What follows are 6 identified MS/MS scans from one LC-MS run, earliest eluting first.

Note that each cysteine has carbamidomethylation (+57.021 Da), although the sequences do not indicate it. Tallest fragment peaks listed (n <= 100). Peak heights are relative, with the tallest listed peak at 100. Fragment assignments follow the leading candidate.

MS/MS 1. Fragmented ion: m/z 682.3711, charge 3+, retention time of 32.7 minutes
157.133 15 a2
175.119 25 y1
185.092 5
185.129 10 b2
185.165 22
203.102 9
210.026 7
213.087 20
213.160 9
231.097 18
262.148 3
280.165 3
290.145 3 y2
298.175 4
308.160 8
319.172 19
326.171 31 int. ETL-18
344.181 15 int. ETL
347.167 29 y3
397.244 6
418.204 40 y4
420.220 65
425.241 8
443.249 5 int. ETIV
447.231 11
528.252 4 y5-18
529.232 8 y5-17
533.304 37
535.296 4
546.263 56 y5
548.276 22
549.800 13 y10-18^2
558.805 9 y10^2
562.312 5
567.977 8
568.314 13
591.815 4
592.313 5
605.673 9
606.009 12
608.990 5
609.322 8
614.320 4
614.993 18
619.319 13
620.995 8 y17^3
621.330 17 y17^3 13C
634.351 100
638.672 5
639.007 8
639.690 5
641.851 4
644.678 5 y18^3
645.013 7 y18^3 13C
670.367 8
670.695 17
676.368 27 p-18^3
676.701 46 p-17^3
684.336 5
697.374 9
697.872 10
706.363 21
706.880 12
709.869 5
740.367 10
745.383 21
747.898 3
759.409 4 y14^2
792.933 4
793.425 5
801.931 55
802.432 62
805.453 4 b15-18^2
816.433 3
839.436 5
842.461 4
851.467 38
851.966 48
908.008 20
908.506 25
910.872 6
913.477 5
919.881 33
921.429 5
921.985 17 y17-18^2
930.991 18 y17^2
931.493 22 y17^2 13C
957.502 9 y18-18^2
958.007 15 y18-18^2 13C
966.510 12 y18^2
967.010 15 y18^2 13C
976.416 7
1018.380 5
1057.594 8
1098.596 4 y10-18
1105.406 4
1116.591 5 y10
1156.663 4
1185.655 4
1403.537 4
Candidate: IAETLTGSRETIVKQAGDR
Posterior probability: 99%
PTMs: none | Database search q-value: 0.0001 | Protein's organism: Synechocystis sp.

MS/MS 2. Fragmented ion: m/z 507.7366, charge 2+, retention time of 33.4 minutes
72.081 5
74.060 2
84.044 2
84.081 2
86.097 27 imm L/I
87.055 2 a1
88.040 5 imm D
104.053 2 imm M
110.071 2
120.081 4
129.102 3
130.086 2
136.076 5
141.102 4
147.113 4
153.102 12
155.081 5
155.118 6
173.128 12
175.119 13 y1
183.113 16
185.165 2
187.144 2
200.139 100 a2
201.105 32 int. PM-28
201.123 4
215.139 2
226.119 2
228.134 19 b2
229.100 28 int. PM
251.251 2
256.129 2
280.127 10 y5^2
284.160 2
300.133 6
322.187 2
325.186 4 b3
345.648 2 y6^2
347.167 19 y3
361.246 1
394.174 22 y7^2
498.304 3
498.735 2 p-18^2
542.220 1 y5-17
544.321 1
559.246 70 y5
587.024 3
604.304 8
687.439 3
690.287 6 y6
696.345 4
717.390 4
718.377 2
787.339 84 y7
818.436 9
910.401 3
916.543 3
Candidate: NLPMPDGDR
Posterior probability: 99%
PTMs: none | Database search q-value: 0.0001 | Protein's organism: Synechocystis sp.

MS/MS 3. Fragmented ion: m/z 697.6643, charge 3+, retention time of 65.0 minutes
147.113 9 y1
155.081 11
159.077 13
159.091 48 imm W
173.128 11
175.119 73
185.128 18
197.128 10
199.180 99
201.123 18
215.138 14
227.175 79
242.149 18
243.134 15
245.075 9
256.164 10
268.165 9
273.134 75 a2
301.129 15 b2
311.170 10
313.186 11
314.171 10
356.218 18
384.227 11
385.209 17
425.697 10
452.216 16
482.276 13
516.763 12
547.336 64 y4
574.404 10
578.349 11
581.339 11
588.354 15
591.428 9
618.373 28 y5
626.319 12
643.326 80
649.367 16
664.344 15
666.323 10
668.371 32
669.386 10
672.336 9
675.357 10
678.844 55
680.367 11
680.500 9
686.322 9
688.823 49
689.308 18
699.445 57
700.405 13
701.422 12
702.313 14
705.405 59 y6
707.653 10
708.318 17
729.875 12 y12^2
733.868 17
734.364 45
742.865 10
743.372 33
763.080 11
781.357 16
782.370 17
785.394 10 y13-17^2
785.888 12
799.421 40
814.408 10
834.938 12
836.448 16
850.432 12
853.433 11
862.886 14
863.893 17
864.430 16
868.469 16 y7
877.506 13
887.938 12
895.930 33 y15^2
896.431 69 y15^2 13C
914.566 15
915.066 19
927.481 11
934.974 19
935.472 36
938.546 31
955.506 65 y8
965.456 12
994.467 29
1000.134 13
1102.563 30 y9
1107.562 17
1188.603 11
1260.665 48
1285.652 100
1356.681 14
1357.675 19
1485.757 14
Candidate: NWGM[+15.9949]QQDLFSYSAPFRK
Posterior probability: 99%
PTMs: oxidation on M4 | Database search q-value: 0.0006 | Protein's organism: Synechocystis sp.

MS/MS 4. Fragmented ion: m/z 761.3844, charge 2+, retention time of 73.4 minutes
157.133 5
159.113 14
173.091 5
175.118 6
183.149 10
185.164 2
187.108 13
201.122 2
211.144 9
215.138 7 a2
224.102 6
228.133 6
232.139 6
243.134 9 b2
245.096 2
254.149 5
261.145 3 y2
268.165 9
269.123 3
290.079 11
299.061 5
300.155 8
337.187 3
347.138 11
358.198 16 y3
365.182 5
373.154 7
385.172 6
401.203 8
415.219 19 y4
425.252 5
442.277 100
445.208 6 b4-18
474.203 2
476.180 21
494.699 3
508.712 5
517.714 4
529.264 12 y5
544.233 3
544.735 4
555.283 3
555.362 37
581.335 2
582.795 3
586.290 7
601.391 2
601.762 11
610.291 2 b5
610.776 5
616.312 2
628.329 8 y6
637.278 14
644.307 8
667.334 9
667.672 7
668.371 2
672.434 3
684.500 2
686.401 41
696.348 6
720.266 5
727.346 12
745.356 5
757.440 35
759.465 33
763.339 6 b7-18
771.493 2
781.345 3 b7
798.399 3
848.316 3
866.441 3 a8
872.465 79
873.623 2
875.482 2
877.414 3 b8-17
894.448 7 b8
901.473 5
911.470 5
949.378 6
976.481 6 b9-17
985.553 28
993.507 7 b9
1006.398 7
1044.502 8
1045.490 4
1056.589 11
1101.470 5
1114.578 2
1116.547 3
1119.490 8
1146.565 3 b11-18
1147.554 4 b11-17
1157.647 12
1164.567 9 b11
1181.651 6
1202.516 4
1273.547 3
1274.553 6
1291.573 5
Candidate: EIYGFNGLVNGPLE
Posterior probability: 90%
PTMs: none | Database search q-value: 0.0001 | Protein's organism: Synechocystis sp.

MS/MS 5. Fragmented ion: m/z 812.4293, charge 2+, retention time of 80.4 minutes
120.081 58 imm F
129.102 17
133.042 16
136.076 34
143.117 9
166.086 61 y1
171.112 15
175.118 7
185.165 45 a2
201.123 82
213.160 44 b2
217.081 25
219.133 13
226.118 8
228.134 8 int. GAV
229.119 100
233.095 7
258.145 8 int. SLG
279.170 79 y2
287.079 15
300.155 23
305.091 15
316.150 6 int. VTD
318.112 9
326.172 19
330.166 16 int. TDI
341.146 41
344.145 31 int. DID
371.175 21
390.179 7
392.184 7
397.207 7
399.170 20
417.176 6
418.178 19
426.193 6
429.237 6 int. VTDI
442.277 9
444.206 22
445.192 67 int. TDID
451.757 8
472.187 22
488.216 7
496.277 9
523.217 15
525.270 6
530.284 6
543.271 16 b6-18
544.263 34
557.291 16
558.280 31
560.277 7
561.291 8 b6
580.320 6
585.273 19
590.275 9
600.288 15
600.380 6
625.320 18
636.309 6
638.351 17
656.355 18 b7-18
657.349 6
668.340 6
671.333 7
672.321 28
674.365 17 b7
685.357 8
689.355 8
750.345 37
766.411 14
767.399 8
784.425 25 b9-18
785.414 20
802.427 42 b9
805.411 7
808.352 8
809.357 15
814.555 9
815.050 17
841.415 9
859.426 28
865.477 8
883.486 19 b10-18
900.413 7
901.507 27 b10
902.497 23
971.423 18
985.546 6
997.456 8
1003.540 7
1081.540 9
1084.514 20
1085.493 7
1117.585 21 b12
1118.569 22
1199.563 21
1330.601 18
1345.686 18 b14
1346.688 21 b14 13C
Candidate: LVSSSSLGAVTDIDLF
Posterior probability: 99%
PTMs: none | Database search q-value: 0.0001 | Protein's organism: Synechocystis sp.

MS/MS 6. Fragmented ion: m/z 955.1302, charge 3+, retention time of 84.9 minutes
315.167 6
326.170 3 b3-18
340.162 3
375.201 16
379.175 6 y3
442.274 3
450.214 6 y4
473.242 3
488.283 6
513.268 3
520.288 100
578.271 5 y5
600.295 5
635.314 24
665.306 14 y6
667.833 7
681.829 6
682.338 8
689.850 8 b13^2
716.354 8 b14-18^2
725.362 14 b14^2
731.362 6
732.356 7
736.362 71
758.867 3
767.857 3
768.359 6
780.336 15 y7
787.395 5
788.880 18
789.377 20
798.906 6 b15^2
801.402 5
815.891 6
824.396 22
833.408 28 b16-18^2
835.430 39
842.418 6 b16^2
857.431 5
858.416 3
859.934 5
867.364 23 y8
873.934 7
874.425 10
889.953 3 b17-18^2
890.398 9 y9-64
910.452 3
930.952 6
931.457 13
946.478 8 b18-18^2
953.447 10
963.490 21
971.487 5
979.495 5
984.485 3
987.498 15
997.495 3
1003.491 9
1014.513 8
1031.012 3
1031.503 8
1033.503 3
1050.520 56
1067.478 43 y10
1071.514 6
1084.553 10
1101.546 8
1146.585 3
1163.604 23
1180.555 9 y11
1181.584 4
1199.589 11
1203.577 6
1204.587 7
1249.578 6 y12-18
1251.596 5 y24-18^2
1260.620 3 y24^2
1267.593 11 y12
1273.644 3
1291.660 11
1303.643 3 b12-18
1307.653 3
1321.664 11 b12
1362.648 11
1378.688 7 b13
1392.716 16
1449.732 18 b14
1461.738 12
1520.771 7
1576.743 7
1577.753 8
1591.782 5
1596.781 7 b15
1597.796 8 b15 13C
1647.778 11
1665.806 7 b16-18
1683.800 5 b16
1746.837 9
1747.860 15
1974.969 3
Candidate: ETIAAEDILHDLGAFSIISSDSQAM[+15.9949]GR
Posterior probability: 99%
PTMs: oxidation on M25 | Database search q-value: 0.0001 | Protein's organism: Synechocystis sp.

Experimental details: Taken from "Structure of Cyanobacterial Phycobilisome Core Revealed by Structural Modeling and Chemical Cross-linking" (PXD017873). Organism of origin: Synechocystis sp. PCC 6803 substr. GT-S. The study aims to model the structure of the cyanobacterial phycobilisome core and its coupling to the photosystems. Isolated phycobilisome core preparations were cross-linked with an isotope-coded cross-linker, and the cross-links were identified by mass spectrometry. The cross-link restraints were combined with homology modeling. The sample: treatment: BS3 chemical cross-linking. The peptides come from proteins digested with trypsin. The experiment used Q Exactive HF as its mass spectrometer.